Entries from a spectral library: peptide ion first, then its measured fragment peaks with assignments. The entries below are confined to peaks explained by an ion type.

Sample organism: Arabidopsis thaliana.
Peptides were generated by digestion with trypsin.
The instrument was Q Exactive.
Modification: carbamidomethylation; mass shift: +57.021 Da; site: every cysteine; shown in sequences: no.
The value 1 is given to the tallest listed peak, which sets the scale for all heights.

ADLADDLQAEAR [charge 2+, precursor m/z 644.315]
<peaks>
	300.156;0.26 <b3>
	415.181;0.05 <int. DLAD>
	557.269;0.04 <y5-NH3>
	574.297;0.23 <y5>
	687.380;0.29 <y6>
	917.435;0.90 <y8>
	988.472;1.00 <y9>
	1101.555;0.11 <y10>
</peaks>
ID confidence: 99%